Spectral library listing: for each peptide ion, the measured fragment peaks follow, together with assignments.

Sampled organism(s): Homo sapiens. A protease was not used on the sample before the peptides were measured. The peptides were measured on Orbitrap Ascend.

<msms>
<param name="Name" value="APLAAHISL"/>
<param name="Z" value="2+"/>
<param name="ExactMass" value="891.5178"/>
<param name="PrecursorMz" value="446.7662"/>
<mass_to_charge>120.081 129.102 132.102 135.034 136.062 136.076 141.102 149.024 149.045 169.097 173.128 183.149 201.123 209.103 211.145 219.134 223.063 225.043 251.150 261.131 280.140 301.076 305.158 324.987 341.018 345.701 349.182 359.029 365.228 393.226 397.724 403.225 429.089 431.087 469.275 480.256 490.276 506.308 528.867 540.317 552.279 561.314 570.882 577.344 593.340 603.360 611.354 650.967 652.961 663.358 682.338 683.029 685.024 708.387 715.372 719.051 721.044 724.435 759.395 779.390 803.418 821.483 847.445 892.467</mass_to_charge>
<rel_int>5 3 3 4 5 3 12 11 21 4 5 6 8 4 3 7 10 7 3 3 6 6 3 2 30 8 2 16 4 12 7 3 9 14 2 2 7 10 3 3 2 8 2 5 3 4 12 4 5 3 15 43 100 6 8 24 60 20 7 42 3 31 4 7</rel_int>
<ion>"" "" "y1" "" "" "" "a2" "" "" "b2" "" "" "y2-H2O" "" "" "y2" "" "" "" "" "" "" "" "" "" "" "" "" "" "" "" "" "" "" "y4" "" "" "" "" "y5" "" "b6" "" "" "y6-H2O" "" "y6" "" "" "" "" "" "" "" "" "" "" "y7" "" "" "" "y8" "" ""</ion>
</msms>
Confidence: 0.99